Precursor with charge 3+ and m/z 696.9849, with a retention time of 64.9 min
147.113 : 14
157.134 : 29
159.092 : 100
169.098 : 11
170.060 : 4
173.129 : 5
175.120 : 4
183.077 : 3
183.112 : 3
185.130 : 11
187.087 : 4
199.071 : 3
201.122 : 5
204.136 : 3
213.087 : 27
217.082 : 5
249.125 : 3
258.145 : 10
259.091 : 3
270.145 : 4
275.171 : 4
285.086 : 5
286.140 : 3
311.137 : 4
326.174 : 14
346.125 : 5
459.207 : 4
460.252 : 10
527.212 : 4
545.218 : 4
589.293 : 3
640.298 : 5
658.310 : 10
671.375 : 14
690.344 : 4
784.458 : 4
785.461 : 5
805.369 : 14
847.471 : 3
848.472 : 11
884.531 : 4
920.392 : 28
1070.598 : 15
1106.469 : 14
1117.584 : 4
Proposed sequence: LSEEAGAPDLWDDTENAQK
Conf.: confident, 99%
Chemical formula: C88H133N23O36 | Error: +2.2 ppm | Intensity explained: 69% | Bond coverage: 11 of 18 | Source protein: Peptide chain release factor 2 (prfB, A0ACD4BA32) | Neutral mass: 2087.933 Da | Stretches of unproven order: L1-S2, A5-A7, P8-L10, N16-A17
Matched peaks:
- 147.113: y1 +K
- 275.171: y2 +Q
- 460.252: y4 +NA
- 589.293: y5 +E
- 690.344: y6 +T
- 805.369: y7 +D
- 920.392: y8 +D
- 1106.469: y9 +W
- 201.122: b2 +LS
- 459.207: b4 +EE
- 658.310: b7 +AGA
- 258.145: y2-NH3
- 286.140: y5-H2O^2+
- 545.218: y9-NH3^2+
- 183.112: b2-H2O
- 640.298: b7-H2O
- 173.129: a2
- 169.098: int(AP)
- 199.071: int(SE-H2O)
- 213.087: int(PD)
- 217.082: int(SE)
- 259.091: int(EE)
- 326.174: int(PDL)
- 346.125: int(SEE)
- 159.092: imm. W

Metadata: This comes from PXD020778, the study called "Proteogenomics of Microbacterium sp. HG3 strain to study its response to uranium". The sample originates from Microbacterium sp. Proteolysis: trypsin. For these measurements the instrument was Q Exactive HF.